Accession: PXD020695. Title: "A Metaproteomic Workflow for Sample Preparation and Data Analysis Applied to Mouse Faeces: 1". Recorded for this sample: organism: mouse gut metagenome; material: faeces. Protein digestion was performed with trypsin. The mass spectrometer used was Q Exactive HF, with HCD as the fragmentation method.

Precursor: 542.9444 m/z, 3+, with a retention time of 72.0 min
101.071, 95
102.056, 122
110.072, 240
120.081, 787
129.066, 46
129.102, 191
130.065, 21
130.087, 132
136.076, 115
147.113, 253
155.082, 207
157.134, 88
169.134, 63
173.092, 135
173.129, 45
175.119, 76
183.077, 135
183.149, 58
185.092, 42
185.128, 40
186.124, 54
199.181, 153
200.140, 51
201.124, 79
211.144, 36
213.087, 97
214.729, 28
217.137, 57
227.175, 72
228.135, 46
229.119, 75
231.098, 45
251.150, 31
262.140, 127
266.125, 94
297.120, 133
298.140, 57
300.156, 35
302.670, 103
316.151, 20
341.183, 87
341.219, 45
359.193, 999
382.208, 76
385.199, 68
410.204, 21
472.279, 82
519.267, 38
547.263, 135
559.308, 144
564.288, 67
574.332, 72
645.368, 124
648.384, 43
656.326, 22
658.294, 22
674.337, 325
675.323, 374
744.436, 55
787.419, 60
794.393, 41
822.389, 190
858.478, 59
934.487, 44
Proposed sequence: EANIHQFIDSLPDK
Reliability: 99%
Modified residues: none
Elemental formula: C72H111N19O24
Precursor mass error: +4.0 ppm
Measured neutral mass: 1625.811 Da
Residues the ladder does not order: E1-Q6
Explained peaks:
mz,ion
359.193,y3
120.081,imm(F)
675.323,b6-H2O
674.337,y6
147.113,y1
110.072,imm(H)
129.102,y1-H2O
822.389,b7-H2O
559.308,y5
183.077,b2-H2O
547.263,b5-H2O
173.092,a2
297.120,b3-H2O
130.087,y1-NH3
262.140,y2
102.056,a1
213.087,int(PD)
101.071,imm(Q)
266.125,int(HQ)
341.183,y3-H2O
472.279,y4
201.124,int(SL)
229.119,int(ID)
787.419,y7
183.149,int(LP-CO)
298.140,int(IDS-H2O)
200.140,int(NI-CO)
228.135,int(NI)
173.129,int(SL-CO)
934.487,y8
185.092,int(PD-CO)
211.144,int(LP)
251.150,int(IH)
656.326,y6-H2O
410.204,b4-H2O
316.151,int(IDS)